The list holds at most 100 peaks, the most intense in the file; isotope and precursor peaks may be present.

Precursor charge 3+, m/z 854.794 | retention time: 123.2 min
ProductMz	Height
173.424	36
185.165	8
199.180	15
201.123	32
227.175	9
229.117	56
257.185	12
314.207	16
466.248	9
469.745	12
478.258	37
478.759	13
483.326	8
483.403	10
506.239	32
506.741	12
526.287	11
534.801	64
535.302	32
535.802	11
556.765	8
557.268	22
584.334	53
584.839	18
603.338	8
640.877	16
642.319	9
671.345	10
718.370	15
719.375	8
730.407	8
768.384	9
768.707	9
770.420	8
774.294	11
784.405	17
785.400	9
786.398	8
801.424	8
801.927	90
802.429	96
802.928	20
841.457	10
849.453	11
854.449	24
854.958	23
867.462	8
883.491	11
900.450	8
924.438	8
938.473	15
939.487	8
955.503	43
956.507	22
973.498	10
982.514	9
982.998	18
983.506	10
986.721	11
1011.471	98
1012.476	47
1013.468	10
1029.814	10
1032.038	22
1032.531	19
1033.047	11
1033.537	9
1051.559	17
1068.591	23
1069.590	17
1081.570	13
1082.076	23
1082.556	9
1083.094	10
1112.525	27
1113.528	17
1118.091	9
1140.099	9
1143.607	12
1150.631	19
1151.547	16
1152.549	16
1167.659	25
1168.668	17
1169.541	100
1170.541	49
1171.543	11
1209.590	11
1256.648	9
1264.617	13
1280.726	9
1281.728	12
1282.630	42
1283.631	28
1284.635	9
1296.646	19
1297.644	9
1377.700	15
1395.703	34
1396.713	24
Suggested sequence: ILK(+58.01)EDLANLVIIGTPEDIGEHSK (likely)
Precursor neutral mass: 2561.360 Da
Explained peaks: 557.268 (y(5)), 1011.471 (y(9)), 506.239 (y(9)²⁺), 1112.525 (y(10)), 556.765 (y(10)²⁺), 1169.541 (y(11)), 1282.630 (y(12)), 1395.703 (y(13)), 227.175 (b(2)), 770.420 (b(6)), 841.457 (b(7)), 955.503 (b(8)), 478.258 (b(8)²⁺), 1068.591 (b(9)), 534.801 (b(9)²⁺), 1167.659 (b(10)), 584.334 (b(10)²⁺), 1280.726 (b(11)), 640.877 (b(11)²⁺), 1151.547 (y(11)-H2O), 1264.617 (y(12)-H2O), 1377.700 (y(13)-H2O), 938.473 (b(8)-NH3), 469.745 (b(8)-NH3²⁺), 1051.559 (b(9)-NH3), 526.287 (b(9)-NH3²⁺), 1150.631 (b(10)-NH3), 199.180 (a(2)), 201.123 (DL-CO internal), 229.117 (DL internal), 478.759 (b(8)²⁺ isotope), 506.741 (y(9)²⁺ isotope), 535.302 (b(9)²⁺ isotope), 535.802 (b(9)²⁺ 2nd isotope), 584.839 (b(10)²⁺ isotope), 956.507 (b(8) isotope), 1012.476 (y(9) isotope), 1069.590 (b(9) isotope), 1113.528 (y(10) isotope), 1152.549 (y(11)-H2O isotope), 1168.668 (b(10) isotope), 1170.541 (y(11) isotope), 1171.543 (y(11) 2nd isotope), 1281.728 (b(11) isotope), 1283.631 (y(12) isotope), 1284.635 (y(12) 2nd isotope), 1396.713 (y(13) isotope)

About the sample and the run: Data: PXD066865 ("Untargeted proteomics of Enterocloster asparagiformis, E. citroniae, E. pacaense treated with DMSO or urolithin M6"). Experimental condition: material: cell lysate; treatment: vehicle (DMSO); time: 4 h. Cleaved with trypsin. Instrument = Orbitrap Fusion.